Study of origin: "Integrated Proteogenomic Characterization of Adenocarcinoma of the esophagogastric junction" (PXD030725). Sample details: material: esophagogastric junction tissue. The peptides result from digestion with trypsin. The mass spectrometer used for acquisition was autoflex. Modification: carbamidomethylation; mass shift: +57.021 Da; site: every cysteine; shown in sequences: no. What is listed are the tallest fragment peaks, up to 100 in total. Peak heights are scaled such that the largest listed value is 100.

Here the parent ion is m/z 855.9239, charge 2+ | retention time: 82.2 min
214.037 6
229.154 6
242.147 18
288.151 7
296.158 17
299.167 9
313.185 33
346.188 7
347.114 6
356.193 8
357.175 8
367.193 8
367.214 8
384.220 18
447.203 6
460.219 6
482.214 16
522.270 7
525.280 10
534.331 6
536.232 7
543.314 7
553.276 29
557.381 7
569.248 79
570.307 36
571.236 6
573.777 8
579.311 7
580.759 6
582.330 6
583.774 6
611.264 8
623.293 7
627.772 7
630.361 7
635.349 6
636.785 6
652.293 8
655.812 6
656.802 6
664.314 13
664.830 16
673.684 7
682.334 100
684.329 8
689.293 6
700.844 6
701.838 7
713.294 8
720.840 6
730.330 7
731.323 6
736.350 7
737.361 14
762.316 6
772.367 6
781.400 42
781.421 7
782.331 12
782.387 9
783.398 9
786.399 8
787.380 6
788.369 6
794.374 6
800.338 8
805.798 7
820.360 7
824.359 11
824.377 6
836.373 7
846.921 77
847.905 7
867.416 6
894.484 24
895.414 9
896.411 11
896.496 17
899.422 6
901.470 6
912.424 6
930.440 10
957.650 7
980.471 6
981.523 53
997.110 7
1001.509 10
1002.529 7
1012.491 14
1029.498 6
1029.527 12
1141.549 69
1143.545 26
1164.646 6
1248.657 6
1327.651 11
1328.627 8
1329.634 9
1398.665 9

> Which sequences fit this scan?
* QLAAWCSLVLSFCR: 99%

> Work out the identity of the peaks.
242.147 b2; 296.158 b3-NH3; 313.185 b3; 347.114 WC internal; 367.193 b4-NH3; 384.220 b4; 460.219 CSLV internal; 482.214 y3; 553.276 b5-NH3; 569.248 y4; 570.307 b5; 655.812 y10-NH3++; 664.314 y10++; 682.334 y5; 713.294 b6-NH3; 730.330 b6; 781.400 y6; 783.398 y13-NH3++; 800.338 b7-NH3; 846.921 parent-H2O++; 894.484 y7; 912.424 b8-H2O; 930.440 b8; 981.523 y8; 1012.491 b9-NH3; 1029.527 b9; 1141.549 y9; 1327.651 y10; 1398.665 y11

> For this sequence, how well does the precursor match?
That is an error of -2.9 ppm, since the calculated m/z is 855.9264.

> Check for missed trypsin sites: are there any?
Zero missed sites.